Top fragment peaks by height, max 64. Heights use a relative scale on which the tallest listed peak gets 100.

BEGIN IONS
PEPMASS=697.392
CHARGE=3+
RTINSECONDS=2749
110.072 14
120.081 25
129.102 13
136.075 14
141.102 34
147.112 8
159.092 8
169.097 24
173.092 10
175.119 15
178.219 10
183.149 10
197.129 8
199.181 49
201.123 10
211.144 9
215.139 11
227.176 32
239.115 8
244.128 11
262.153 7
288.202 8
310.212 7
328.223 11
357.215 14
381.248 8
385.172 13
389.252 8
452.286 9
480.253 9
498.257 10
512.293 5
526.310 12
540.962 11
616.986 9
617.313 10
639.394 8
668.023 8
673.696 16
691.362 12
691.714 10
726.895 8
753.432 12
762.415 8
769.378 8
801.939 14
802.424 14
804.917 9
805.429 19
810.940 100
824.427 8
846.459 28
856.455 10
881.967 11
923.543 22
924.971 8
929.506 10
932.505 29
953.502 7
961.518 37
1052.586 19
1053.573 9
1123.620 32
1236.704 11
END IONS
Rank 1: LLTAAPASEIAEGLNLHTIR (prob. 0.99)
Modified residues: none
Elemental formula: C92H156N26O29
Calculated monoisotopic mass: 2089.1532 Da
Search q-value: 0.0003
Measured neutral mass: 2089.154 Da
Specificity: one end was not made by the enzyme
Fragment annotation: y1 175.119; y2 288.202; y3 389.252; y4 526.310; y5 639.394; y6 753.432; y8 923.543; y9 1052.586; y10 1123.620; y11 1236.704; y13²⁺ 726.895; y14²⁺ 762.415; y15²⁺ 810.940; y16²⁺ 846.459; y18²⁺ 932.505; b2 227.176; b3 328.223; y15-H2O²⁺ 801.939; y15-NH3²⁺ 802.424; b3-H2O 310.212; b4-H2O 381.248; b5-H2O 452.286; a2 199.181; precursor-NH3³⁺ 691.714; internal-AP-CO 141.102; internal-AP 169.097; internal-TA 173.092; internal-LT-H2O 197.129; internal-LT 215.139; internal-HT 239.115; internal-TAA 244.128; internal-LTAA 357.215; internal-PASE 385.172; internal-PASEI 498.257; imm. H 110.072; y9 isotope 1053.573

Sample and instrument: Recorded for this sample: run type: standard; material: synthetic tryptic peptide pool. Acquired on Orbitrap Fusion ETD with HCD. Sample: chemically synthesised peptides.